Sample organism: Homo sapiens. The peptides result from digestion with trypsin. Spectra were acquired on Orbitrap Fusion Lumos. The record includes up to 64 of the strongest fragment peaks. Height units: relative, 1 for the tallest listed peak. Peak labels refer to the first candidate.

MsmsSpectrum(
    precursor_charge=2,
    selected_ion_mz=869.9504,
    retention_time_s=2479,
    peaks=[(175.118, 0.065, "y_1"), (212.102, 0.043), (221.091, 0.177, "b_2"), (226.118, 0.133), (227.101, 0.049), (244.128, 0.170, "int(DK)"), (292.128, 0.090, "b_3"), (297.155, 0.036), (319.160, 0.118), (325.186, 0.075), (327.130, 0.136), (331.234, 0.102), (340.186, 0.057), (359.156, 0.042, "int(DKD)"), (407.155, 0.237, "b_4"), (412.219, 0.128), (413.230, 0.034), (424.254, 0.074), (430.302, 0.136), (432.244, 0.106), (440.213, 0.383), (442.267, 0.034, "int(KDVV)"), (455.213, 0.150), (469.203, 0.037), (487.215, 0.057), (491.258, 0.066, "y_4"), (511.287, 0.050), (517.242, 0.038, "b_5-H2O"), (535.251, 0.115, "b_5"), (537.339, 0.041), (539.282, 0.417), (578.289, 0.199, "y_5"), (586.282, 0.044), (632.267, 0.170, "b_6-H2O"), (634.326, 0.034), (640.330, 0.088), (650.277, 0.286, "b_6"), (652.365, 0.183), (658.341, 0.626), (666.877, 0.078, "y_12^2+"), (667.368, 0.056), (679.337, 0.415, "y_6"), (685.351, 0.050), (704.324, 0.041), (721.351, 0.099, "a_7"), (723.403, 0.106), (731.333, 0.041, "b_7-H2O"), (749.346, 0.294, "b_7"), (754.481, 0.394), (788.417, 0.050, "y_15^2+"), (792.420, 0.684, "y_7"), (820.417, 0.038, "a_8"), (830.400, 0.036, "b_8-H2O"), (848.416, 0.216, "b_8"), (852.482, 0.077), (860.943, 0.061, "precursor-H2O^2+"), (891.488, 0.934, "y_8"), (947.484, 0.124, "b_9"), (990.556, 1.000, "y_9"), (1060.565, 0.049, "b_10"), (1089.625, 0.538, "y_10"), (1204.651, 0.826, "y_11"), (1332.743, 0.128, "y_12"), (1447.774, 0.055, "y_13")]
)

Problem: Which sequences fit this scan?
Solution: YGADKDVVVLTSSQTR
ID confidence: firm
Competing matches: n/a